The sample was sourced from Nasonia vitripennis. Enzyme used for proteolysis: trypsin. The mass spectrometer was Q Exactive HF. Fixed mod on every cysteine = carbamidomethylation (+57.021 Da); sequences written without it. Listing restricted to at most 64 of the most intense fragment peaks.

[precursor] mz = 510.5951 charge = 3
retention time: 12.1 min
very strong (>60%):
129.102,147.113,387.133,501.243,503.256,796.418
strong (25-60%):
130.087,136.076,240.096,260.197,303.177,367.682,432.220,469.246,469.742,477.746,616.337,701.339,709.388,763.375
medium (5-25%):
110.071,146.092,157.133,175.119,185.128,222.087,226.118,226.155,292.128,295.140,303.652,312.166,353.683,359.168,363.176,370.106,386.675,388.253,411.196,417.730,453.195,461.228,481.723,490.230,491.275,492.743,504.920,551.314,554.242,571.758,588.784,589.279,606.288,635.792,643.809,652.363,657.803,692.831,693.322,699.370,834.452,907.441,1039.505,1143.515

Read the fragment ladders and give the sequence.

The precursor appears at m/z 510.5951 with charge 3+; its neutral mass is 1528.763 Da.

y series read C-terminus first; origin at water plus a proton (19.018):
y1 147.113: +128.095 = K
y2 260.197: +113.084 = L/I
y3 388.253: +128.056 = Q
y4 551.314: +163.061 = Y
y5 652.363: +101.049 = T
y6 709.388: +57.025 = G
y7 796.418: +87.030 = S
y9 1039.505: +243.087 = a gap that fits D + Q, or E + N, or G + W (order open)
How far from the last y ion to MH+? 490.27 = a gap (residues unknown)

Beginning at a proton (1.007), read the b ions from the N-terminus:
b2 226.155: +225.148 = a gap that fits K + P (order open)
b4 491.275: +265.120 = a gap that fits H + Q (order open)
b5 606.288: +115.013 = D

Given the precursor mass, the b ion at 606.288 and the y ion at 796.418 break bonds that are 128.07 apart: Q

Sequence with mass gaps: [225.148 Da][265.120 Da]DQSGTYQLK. Mass does not tell L from I, so L stands for either.

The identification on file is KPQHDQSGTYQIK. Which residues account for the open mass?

225.148 = KP (calculated 225.148)
265.120 = QH (calculated 265.117)
Whole peptide: calculated 1528.763 Da, measured 1528.763.

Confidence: near certain, 99%
Explained peaks:
immonium H 110.071
y_1-H2O 129.102
y_1-NH3 130.087
immonium Y 136.076
y_1 147.113
int(PQ) 226.118
b_2 226.155
y_2 260.197
int(YQ) 292.128
b_5-NH3^2 295.140
b_5^2 303.652
b_6-NH3^2 359.168
int(PQH) 363.176
b_6^2 367.682
y_3 388.253
b_7^2 411.196
b_9-NH3^2 481.723
b_9^2 490.230
b_4 491.275
precursor-NH3^3 504.920
y_4 551.314
b_10^2 571.758
y_10^2 588.784
b_5-NH3 589.279
b_5 606.288
b_11^2 635.792
y_11-H2O^2 643.809
y_5 652.363
y_12-NH3^2 692.831
y_12^2 701.339
y_6 709.388
y_7 796.418
y_8-NH3 907.441
y_9 1039.505
Probable co-eluting peptide: QQM(ox)IAEQR [z=2] - y_1 175.119, y_2 303.177, y_3 432.220, y_4 503.256, y_5 616.337, y_6 763.375